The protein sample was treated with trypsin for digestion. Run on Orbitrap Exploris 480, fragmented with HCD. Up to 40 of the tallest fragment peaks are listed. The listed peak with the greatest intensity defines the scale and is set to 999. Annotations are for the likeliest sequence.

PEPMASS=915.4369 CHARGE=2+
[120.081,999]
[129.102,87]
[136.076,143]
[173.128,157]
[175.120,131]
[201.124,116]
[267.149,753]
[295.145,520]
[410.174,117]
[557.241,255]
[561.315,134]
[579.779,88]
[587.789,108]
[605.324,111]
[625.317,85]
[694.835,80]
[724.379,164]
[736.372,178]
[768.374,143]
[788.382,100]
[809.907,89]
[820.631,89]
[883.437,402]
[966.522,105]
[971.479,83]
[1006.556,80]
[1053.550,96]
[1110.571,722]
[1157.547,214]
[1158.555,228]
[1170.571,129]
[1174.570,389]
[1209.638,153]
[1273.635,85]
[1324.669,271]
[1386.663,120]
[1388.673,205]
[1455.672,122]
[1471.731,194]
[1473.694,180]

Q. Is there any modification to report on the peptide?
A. Yes, the peptide carries oxidation on M14.

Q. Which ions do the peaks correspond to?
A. y1 = 175.12 | y5 = 625.32 | y6 = 788.38 | y10 = 1174.57 | y10++ = 587.79 | y11 = 1273.64 | y12 = 1388.67 | y12++ = 694.84 | y13++ = 768.37 | b2 = 295.15 | b4 = 557.24 | y5-CH4SO = 561.32 | y6-CH4SO = 724.38 | y8-CH4SO = 966.52 | y9-CH4SO = 1053.55 | y10-CH4SO = 1110.57 | y10-NH3 = 1157.55 | y11-CH4SO = 1209.64 | y12-CH4SO = 1324.67 | y13-CH4SO = 1471.73 | y13-CH4SO++ = 736.37 | a2 = 267.15 | parent-CH4SO++ = 883.44 | int. FFD = 410.17 | immonium F = 120.08 | immonium Y = 136.08 | y10-NH3 13C = 1158.56

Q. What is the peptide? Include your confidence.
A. FFFDVGSNKYGVFM[Oxidation]R - very strong, 99%

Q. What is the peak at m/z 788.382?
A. The annotation at m/z 788.382 is y6, which stands for the last 6 residues (YGVFMR), charge 1+.

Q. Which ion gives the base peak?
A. The ion immonium F accounts for m/z 120.081: the immonium ion of phenylalanine.

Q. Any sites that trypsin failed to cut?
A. After K9; 1 in total.

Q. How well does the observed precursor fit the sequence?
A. Compared with the calculated m/z (915.4376), the error amounts to -0.8 ppm.